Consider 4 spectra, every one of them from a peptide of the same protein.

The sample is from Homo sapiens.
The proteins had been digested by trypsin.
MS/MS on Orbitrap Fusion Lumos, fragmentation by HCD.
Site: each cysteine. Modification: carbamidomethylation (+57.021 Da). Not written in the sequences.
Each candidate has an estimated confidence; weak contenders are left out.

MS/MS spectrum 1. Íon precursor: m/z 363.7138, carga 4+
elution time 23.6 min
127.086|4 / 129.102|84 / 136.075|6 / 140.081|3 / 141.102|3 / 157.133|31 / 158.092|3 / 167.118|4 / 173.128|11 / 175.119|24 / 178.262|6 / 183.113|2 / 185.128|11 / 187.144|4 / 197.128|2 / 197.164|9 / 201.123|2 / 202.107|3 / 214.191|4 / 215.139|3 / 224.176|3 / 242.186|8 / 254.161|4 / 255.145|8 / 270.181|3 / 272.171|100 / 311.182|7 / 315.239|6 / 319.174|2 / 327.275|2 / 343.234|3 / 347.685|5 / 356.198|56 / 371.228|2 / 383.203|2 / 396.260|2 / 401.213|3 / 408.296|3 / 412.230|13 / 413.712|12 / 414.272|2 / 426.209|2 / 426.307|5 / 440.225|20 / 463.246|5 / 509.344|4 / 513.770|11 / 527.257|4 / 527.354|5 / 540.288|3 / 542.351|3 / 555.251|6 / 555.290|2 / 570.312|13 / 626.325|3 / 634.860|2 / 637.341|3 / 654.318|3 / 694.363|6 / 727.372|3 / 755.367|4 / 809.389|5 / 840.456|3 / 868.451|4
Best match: AIKITVDGPREPR 0.99
Labelled peaks:
127.086|4 unknown / 129.102|84 unknown / 136.075|6 unknown / 140.081|3 unknown / 141.102|3 unknown / 157.133|31 a(2) / 158.092|3 y(1)-NH3 / 167.118|4 b(2)-H2O / 173.128|11 internal TV-CO / 175.119|24 y(1) / 178.262|6 unknown / 183.113|2 internal TV-H2O / 185.128|11 b(2) / 187.144|4 internal IT-CO / 197.128|2 internal IT-H2O / 197.164|9 unknown / 201.123|2 internal TV / 202.107|3 unknown / 214.191|4 internal IK-CO / 215.139|3 internal IT / 224.176|3 unknown / 242.186|8 internal IK / 254.161|4 y(2)-H2O / 255.145|8 y(2)-NH3 / 270.181|3 unknown / 272.171|100 y(2) / 311.182|7 internal GPR / 315.239|6 unknown / 319.174|2 y(5)-NH3++ / 327.275|2 unknown / 343.234|3 internal KIT / 347.685|5 y(6)-NH3++ / 356.198|56 y(6)++ / 371.228|2 b(7)++ / 383.203|2 y(3)-H2O / 396.260|2 unknown / 401.213|3 y(3) / 408.296|3 b(4)-H2O / 412.230|13 unknown / 413.712|12 y(7)++ / 414.272|2 unknown / 426.209|2 internal DGPR / 426.307|5 b(4) / 440.225|20 internal GPRE / 463.246|5 y(8)++ / 509.344|4 b(5)-H2O / 513.770|11 y(9)++ / 527.257|4 unknown / 527.354|5 b(5) / 540.288|3 y(4)-NH3 / 542.351|3 unknown / 555.251|6 unknown / 555.290|2 unknown / 570.312|13 y(10)++ / 626.325|3 unknown / 634.860|2 unknown / 637.341|3 y(5)-NH3 / 654.318|3 unknown / 694.363|6 y(6)-NH3 / 727.372|3 unknown / 755.367|4 unknown / 809.389|5 y(7)-NH3 / 840.456|3 unknown / 868.451|4 unknown

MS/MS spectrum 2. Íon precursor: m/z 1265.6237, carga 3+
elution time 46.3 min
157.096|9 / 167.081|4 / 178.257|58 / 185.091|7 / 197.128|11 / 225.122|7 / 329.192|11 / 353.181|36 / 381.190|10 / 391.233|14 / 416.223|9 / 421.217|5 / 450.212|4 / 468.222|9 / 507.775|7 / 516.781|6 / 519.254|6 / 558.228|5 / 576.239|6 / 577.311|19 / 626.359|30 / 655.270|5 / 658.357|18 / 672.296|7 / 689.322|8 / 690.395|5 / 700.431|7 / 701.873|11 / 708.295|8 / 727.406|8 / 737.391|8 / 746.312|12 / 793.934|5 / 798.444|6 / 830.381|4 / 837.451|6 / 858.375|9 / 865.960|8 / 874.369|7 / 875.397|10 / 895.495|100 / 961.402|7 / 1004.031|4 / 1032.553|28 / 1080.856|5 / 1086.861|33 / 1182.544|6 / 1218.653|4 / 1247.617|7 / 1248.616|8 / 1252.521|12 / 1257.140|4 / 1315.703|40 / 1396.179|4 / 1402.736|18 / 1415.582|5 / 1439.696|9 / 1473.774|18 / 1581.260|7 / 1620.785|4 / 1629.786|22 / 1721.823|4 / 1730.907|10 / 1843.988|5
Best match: [Gln->pyro-Glu]-QIQPSPPWSYDQSYQYLGSIASPSVHPATPISPGR 0.99
Labelled peaks:
157.096|9 internal PS-CO / 167.081|4 internal PS-H2O / 178.257|58 unknown / 185.091|7 internal PS / 197.128|11 a(2) / 225.122|7 b(2) / 329.192|11 y(3) / 353.181|36 b(3) / 381.190|10 internal PPW / 391.233|14 unknown / 416.223|9 y(4) / 421.217|5 internal PSVH / 450.212|4 unknown / 468.222|9 internal SPPW / 507.775|7 y(10)-H2O++ / 516.781|6 y(10)++ / 519.254|6 b(5)-H2O / 558.228|5 unknown / 576.239|6 unknown / 577.311|19 unknown / 626.359|30 y(6) / 655.270|5 unknown / 658.357|18 y(13)++ / 672.296|7 unknown / 689.322|8 unknown / 690.395|5 unknown / 700.431|7 unknown / 701.873|11 y(14)++ / 708.295|8 unknown / 727.406|8 y(7) / 737.391|8 y(15)++ / 746.312|12 internal PPWSYD / 793.934|5 y(16)++ / 798.444|6 y(8) / 830.381|4 unknown / 837.451|6 y(17)++ / 858.375|9 unknown / 865.960|8 y(18)++ / 874.369|7 unknown / 875.397|10 unknown / 895.495|100 y(9) / 961.402|7 unknown / 1004.031|4 y(20)++ / 1032.553|28 y(10) / 1080.856|5 unknown / 1086.861|33 unknown / 1182.544|6 unknown / 1218.653|4 y(12) / 1247.617|7 unknown / 1248.616|8 y(24)-NH3++ / 1252.521|12 unknown / 1257.140|4 y(24)++ / 1315.703|40 y(13) / 1396.179|4 y(26)++ / 1402.736|18 y(14) / 1415.582|5 unknown / 1439.696|9 y(27)++ / 1473.774|18 y(15) / 1581.260|7 y(29)++ / 1620.785|4 y(30)-H2O++ / 1629.786|22 y(30)++ / 1721.823|4 y(32)++ / 1730.907|10 y(18) / 1843.988|5 y(19)

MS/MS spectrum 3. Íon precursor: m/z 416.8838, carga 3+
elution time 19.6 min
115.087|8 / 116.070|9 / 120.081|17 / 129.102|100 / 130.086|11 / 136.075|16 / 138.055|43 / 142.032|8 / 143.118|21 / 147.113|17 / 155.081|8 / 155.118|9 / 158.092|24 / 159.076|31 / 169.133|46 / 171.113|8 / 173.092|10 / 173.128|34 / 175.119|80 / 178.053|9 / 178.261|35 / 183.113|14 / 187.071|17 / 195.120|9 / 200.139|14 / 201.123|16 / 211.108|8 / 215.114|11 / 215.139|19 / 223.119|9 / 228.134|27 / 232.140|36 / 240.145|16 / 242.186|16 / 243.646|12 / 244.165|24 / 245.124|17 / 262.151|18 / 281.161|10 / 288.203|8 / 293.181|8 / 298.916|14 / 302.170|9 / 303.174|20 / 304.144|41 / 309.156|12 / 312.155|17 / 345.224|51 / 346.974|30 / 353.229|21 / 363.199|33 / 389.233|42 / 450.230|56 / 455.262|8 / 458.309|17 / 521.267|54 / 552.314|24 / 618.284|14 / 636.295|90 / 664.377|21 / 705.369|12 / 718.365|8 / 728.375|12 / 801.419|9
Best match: M[Oxidation]RIPVDASTSR 0.99
Labelled peaks:
115.087|8 unknown / 116.070|9 unknown / 120.081|17 unknown / 129.102|100 unknown / 130.086|11 unknown / 136.075|16 unknown / 138.055|43 unknown / 142.032|8 unknown / 143.118|21 unknown / 147.113|17 unknown / 155.081|8 unknown / 155.118|9 unknown / 158.092|24 y(1)-NH3 / 159.076|31 unknown / 169.133|46 unknown / 171.113|8 unknown / 173.092|10 unknown / 173.128|34 unknown / 175.119|80 y(1) / 178.053|9 unknown / 178.261|35 unknown / 183.113|14 unknown / 187.071|17 unknown / 195.120|9 unknown / 200.139|14 unknown / 201.123|16 unknown / 211.108|8 unknown / 215.114|11 unknown / 215.139|19 unknown / 223.119|9 unknown / 228.134|27 unknown / 232.140|36 unknown / 240.145|16 b(2)-CH4SO / 242.186|16 unknown / 243.646|12 unknown / 244.165|24 unknown / 245.124|17 y(2)-NH3 / 262.151|18 y(2) / 281.161|10 unknown / 288.203|8 unknown / 293.181|8 unknown / 298.916|14 unknown / 302.170|9 unknown / 303.174|20 unknown / 304.144|41 b(2) / 309.156|12 unknown / 312.155|17 internal PVD / 345.224|51 unknown / 346.974|30 unknown / 353.229|21 b(3)-CH4SO / 363.199|33 y(3) / 389.233|42 a(3) / 450.230|56 y(4) / 455.262|8 unknown / 458.309|17 unknown / 521.267|54 y(5) / 552.314|24 unknown / 618.284|14 y(6)-H2O / 636.295|90 y(6) / 664.377|21 b(6)-CH4SO / 705.369|12 unknown / 718.365|8 unknown / 728.375|12 b(6) / 801.419|9 unknown

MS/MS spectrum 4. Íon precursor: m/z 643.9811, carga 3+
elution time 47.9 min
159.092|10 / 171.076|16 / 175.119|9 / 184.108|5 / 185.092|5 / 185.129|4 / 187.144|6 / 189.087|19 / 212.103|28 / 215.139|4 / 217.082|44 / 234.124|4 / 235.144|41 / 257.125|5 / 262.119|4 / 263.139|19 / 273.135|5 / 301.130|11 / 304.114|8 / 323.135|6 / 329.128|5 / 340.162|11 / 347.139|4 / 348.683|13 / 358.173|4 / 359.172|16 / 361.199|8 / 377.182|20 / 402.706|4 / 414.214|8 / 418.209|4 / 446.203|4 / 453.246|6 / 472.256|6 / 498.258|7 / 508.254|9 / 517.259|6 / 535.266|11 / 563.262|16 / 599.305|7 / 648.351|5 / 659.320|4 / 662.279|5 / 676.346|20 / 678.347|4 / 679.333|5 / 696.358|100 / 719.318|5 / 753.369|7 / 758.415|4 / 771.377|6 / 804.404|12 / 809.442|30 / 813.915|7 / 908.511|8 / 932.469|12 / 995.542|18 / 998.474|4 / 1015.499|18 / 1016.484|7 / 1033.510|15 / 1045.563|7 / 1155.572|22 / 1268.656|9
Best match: TDSPNFLCSVLPTHWR 0.99
Labelled peaks:
159.092|10 W immonium / 171.076|16 unknown / 175.119|9 y(1) / 184.108|5 internal PN-CO / 185.092|5 internal SP / 185.129|4 unknown / 187.144|6 unknown / 189.087|19 a(2) / 212.103|28 internal PN / 215.139|4 unknown / 217.082|44 b(2) / 234.124|4 internal NF-CO / 235.144|41 unknown / 257.125|5 unknown / 262.119|4 internal NF / 263.139|19 unknown / 273.135|5 unknown / 301.130|11 unknown / 304.114|8 b(3) / 323.135|6 unknown / 329.128|5 internal CSV-H2O / 340.162|11 unknown / 347.139|4 internal CSV / 348.683|13 y(5)++ / 358.173|4 unknown / 359.172|16 internal PNF / 361.199|8 y(2) / 377.182|20 unknown / 402.706|4 unknown / 414.214|8 unknown / 418.209|4 unknown / 446.203|4 internal SPNF / 453.246|6 unknown / 472.256|6 internal PNFL / 498.258|7 y(3) / 508.254|9 unknown / 517.259|6 unknown / 535.266|11 unknown / 563.262|16 unknown / 599.305|7 y(4) / 648.351|5 unknown / 659.320|4 unknown / 662.279|5 b(6) / 676.346|20 unknown / 678.347|4 y(5)-H2O / 679.333|5 y(5)-NH3 / 696.358|100 y(5) / 719.318|5 internal PNFLCS / 753.369|7 unknown / 758.415|4 unknown / 771.377|6 unknown / 804.404|12 unknown / 809.442|30 y(6) / 813.915|7 y(13)++ / 908.511|8 y(7) / 932.469|12 unknown / 995.542|18 y(8) / 998.474|4 unknown / 1015.499|18 unknown / 1016.484|7 unknown / 1033.510|15 unknown / 1045.563|7 unknown / 1155.572|22 y(9) / 1268.656|9 y(10)

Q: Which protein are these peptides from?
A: Runt-related transcription factor 1 (RUNX1, Q01196).

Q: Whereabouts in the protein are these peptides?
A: MRIPVDASTSR (1-11), TDSPNFLCSVLPTHWR (65-80), AIKITVDGPREPR (165-177), QIQPSPPWSYDQSYQYLGSIASPSVHPATPISPGR (245-279).

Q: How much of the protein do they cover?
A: 75 of 453 residues covered (17%).